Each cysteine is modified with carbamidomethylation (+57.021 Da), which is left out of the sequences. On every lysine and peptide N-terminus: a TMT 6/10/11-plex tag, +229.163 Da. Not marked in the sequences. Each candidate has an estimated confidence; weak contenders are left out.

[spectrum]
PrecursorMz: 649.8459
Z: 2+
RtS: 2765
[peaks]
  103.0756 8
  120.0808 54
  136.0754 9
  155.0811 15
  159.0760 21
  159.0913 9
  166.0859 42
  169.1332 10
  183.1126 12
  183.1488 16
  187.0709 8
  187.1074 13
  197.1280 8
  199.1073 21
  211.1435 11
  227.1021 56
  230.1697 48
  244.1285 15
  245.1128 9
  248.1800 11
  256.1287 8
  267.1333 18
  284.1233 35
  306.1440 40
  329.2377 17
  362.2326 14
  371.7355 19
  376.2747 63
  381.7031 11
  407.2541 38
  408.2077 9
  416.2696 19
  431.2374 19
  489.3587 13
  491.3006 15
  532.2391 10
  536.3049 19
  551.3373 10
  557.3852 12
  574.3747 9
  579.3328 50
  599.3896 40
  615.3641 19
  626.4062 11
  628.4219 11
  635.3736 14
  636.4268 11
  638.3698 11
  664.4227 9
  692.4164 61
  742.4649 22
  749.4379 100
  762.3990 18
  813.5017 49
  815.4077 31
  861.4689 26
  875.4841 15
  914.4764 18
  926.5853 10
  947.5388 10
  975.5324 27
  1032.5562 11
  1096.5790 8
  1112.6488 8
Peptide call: VSYLGPEGTF
Estimated probability: 99%
Mods: only the fixed ones
Chemical formula: C58[13C]4H92N11[15N]O18
Theoretical neutral mass: 1297.6757 Da
Precursor error: +1.2 ppm
Explained intensity: 41%
Backbone bonds with an ion: 8 of 9
Peak annotations:
166.0859: y1
267.1333: y2
329.2377: b1
416.2696: b2
579.3328: b3
692.4164: b4
749.4379: b5
975.5324: b7
1032.5562: b8
306.1440: y3-H2O
532.2391: y5-H2O
551.3373: a3
664.4227: a4
947.5388: a7
284.1233: internal GPE
120.0808: immonium F
136.0754: immonium Y
230.1697: cleaved tag

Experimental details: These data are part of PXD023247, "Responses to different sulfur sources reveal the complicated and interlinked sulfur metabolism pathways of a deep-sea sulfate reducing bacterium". Source organism: Oceanidesulfovibrio marinus. Experimental condition: run type: fraction series; strain: CS1; material: cells. The sample was digested using trypsin. Instrument: Q Exactive Plus (fragmentation by HCD).